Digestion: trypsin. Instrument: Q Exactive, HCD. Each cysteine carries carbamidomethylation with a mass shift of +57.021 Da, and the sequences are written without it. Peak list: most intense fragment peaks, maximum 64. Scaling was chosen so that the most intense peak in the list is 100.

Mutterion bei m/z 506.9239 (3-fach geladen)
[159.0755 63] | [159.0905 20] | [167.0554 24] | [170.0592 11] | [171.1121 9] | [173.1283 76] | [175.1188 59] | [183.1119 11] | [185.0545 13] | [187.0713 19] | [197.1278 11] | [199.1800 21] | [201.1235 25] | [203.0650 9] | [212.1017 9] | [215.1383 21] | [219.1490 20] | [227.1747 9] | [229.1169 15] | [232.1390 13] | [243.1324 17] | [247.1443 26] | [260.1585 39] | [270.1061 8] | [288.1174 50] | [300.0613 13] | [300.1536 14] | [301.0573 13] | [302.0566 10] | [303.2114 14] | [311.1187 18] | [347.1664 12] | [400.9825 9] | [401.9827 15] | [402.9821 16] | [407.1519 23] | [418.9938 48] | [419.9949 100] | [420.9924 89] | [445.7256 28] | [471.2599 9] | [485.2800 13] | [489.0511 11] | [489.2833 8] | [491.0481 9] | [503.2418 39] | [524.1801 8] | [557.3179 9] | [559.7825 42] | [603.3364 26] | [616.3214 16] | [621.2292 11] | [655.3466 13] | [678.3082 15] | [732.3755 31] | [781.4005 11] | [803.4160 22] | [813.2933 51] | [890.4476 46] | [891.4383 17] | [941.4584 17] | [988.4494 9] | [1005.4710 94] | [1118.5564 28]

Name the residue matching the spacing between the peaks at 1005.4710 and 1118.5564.
Difference 113.0854, in line with leucine or isoleucine (L/I) (residue mass 113.0841).

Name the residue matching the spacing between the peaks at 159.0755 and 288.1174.
The difference is 129.0419, which corresponds to glutamate (E), residue mass 129.0426.

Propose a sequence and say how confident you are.
TGEIIDSAENWKR
How sure: 99%
Alternatives: none

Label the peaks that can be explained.
159.08 is b2; 159.09 is W immonium; 175.12 is y1; 270.11 is b3-18; 288.12 is b3; 300.15 is GEI internal; 303.21 is y2; 445.73 is y7(2+); 503.24 is y8(2+); 559.78 is y9(2+); 603.34 is y4; 616.32 is y10(2+); 732.38 is y5; 803.42 is y6; 890.45 is y7; 988.45 is y8-17; 1005.47 is y8; 1118.56 is y9

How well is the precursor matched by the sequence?
We calculate m/z 506.9231, so the error is +1.6 ppm.

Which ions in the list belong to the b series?
b2 and b3.

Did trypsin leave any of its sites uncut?
1 (after K12).

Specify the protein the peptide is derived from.
50S ribosomal protein L24, chloroplastic (LOC104220745, A0A1U7W5T3, Nicotiana sylvestris), residues 164 to 176; number of other genes with the same peptide: 2.